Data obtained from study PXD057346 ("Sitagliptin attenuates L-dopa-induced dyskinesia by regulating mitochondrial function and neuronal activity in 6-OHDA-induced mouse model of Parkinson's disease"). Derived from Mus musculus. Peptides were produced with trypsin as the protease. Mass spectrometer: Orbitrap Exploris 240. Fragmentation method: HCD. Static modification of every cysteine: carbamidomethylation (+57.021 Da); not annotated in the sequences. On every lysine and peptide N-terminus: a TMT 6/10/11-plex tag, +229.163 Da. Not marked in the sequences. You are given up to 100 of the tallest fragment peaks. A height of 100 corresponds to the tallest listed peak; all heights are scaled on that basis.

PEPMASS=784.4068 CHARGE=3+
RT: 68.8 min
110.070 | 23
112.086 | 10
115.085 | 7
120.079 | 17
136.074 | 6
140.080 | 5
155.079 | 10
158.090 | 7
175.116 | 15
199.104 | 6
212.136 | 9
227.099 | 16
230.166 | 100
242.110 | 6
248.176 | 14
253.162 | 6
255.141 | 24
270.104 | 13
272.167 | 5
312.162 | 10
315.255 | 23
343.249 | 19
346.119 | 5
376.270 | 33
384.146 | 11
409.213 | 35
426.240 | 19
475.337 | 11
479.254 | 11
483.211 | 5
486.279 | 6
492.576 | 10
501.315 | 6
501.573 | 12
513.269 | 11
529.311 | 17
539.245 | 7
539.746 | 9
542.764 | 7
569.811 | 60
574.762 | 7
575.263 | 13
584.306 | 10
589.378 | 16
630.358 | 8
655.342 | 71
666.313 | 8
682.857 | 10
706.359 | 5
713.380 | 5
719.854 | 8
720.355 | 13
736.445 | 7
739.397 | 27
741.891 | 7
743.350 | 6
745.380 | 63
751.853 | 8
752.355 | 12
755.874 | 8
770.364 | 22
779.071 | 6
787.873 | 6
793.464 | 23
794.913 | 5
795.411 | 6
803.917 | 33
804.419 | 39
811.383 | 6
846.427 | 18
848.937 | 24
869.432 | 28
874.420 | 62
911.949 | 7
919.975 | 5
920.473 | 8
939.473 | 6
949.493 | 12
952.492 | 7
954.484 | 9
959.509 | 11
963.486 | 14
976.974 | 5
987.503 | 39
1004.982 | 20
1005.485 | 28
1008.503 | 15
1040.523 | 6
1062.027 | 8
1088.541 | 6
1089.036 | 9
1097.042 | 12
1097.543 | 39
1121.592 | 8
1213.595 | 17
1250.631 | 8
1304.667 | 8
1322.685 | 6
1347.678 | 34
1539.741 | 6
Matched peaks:
- 175.116: y1 +R
- 272.167: y2 +P
- 426.240: y4 +PG
- 513.269: y5 +S
- 584.306: y6 +A
- 655.342: y7 +A
- 770.364: y8 +D
- 869.432: y9 +V
- 569.811: y11²⁺ +IR
- 682.857: y13²⁺ +PE
- 739.397: y14²⁺ +L
- 803.917: y15²⁺ +E
- 911.949: y17²⁺ +TD
- 1004.982: y19²⁺ +GE
- 343.249: b1 +I
- 529.311: b3 +GE
- 630.358: b4 +T
- 745.380: b5 +D
- 874.420: b6 +E
- 987.503: b7 +L
- 1213.595: b9 +PE
- 741.891: b11²⁺ +IR
- 848.937: b13²⁺ +VD
- 919.975: b15²⁺ +AA
- 963.486: b16²⁺ +S
- 1040.523: b18²⁺ +PG
- 158.090: y1-NH3
- 255.141: y2-NH3
- 312.162: y3-NH3
- 409.213: y4-NH3
- 752.355: y8-H2O
- 1008.503: y10-NH3
- 1121.592: y11-NH3
- 1250.631: y12-NH3
- 1347.678: y13-NH3
- 794.913: y15-H2O²⁺
- 795.411: y15-NH3²⁺
- 954.484: b16-H2O²⁺
- 315.255: a1
- 501.315: a3
- 846.427: a6
- 959.509: a7
- 155.079: internal PG
- 199.104: internal PE-CO
- 227.099: internal PE
- 242.110: internal SPG
- 346.119: internal ETD
- 112.086: imm R-NH3
- 230.166: intact tag
- 804.419: y15²⁺+i
- 920.473: b15²⁺+i
- 1005.485: y19²⁺+i
ID: IGETDELPEIRVDAASPGPR
Conf.: confident, 99%
PTMs: only the fixed ones; Molecular formula: C98[13C]4H168N27[15N]O35; Theoretical neutral mass: 2350.2331 Da; Error: -14.7 ppm; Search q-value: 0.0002; Protein: Bridge-like lipid transfer protein family member 1 (Bltp1, A2AAE1); Organism: Mus musculus; Neutral mass: 2350.199 Da; Residues the ladder does not order: G2-E3, P8-E9, I10-R11, P17-G18